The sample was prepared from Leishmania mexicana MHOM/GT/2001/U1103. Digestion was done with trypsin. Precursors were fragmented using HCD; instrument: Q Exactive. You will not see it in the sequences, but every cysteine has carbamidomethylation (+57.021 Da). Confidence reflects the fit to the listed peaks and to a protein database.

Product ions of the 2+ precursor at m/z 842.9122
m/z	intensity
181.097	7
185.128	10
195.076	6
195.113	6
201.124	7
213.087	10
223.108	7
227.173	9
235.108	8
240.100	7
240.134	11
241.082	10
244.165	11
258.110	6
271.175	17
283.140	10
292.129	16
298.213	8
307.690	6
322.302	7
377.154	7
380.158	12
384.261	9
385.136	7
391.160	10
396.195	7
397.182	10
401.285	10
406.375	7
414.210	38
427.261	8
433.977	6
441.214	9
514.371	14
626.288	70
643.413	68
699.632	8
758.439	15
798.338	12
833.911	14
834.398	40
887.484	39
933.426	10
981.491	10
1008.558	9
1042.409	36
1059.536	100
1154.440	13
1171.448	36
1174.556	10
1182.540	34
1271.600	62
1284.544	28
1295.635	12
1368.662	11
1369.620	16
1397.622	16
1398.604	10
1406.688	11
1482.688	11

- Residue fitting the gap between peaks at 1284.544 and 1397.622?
  The gap amounts to 113.078; the matching residue is leucine or isoleucine (L/I) at residue mass 113.084.

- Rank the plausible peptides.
  QERPDGDEDELLLR 0.99

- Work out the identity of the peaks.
  401.285 (y3 +LLR), 514.371 (y4 +L), 643.413 (y5 +E), 758.439 (y6 +D), 887.484 (y7 +E), 1059.536 (y9 +GD), 1174.556 (y10 +D), 1271.600 (y11 +P), 258.110 (b2 +QE), 414.210 (b3 +R), 626.288 (b5 +PD), 798.338 (b7 +GD), 1042.409 (b9 +ED), 1171.448 (b10 +E), 1284.544 (b11 +L), 1397.622 (b12 +L), 271.175 (y2-17), 384.261 (y3-17), 240.100 (b2-18), 241.082 (b2-17), 396.195 (b3-18), 397.182 (b3-17), 391.160 (b7-17^2), 1369.620 (a12), 833.911 (precursor-18^2), 834.398 (precursor-17^2), 213.087 (internal PD), 227.173 (internal LL), 385.136 (internal PDGD)

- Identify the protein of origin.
  Dynein heavy chain (LMXM_28_0610, E9AZM2), residues 1680 to 1693.